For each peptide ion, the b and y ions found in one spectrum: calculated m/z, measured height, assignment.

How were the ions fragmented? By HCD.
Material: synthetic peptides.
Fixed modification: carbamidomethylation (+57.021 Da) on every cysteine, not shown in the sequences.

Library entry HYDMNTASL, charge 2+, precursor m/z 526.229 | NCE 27
110.071	76	H immonium
132.102	426	y1+
219.134	999	y2+
290.171	32	y3+
301.130	105	b2+
381.647	202	b6++
416.156	60	b3+
417.166	76	b7++
460.682	110	b8++
547.197	117	b4+
661.240	298	b5+
762.288	420	b6+
833.325	570	b7+
920.357	262	b8+

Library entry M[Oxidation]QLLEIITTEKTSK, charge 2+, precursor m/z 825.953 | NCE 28
147.113	95	y1+
234.145	90	y2+
276.101	828	b2+
335.193	130	y3+
389.185	999	b3+
463.287	131	y4+
502.269	207	b4+
592.330	95	y5+
631.312	244	b5+
688.406	29	y12++
693.378	121	y6+
744.396	184	b6+
752.435	29	y13++
857.480	45	b7+
907.509	455	y8+
1020.594	428	y9+
1149.636	566	y10+
1262.720	428	y11+
1375.804	216	y12+

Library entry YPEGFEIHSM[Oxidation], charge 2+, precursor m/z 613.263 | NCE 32
166.053	99	y1+
253.085	236	y2+
261.123	197	b2+
390.144	376	y3+
447.187	17	b4+
487.224	37	b8++
503.228	154	y4+
530.740	21	b9++
531.732	999	y9++
594.256	11	b5+
632.271	108	y5+
723.298	41	b6+
779.339	72	y6+
836.361	504	y7+
965.403	370	y8+
973.441	23	b8+
1062.456	99	y9+

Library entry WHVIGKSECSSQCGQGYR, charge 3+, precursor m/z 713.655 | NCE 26
175.119	63	y1+
324.146	537	b2+
395.204	75	y3+
423.214	258	b3+
580.284	112	y5+
601.737	34	y10++
636.296	32	b11++
700.325	65	b12++
740.314	181	y6+
773.822	45	y13++
802.333	269	y14++
858.875	456	y15++
868.373	73	y7+
872.880	82	b15++
908.409	999	y16++
955.405	108	y8+
976.939	53	y17++
1042.437	82	y9+
1202.468	41	y10+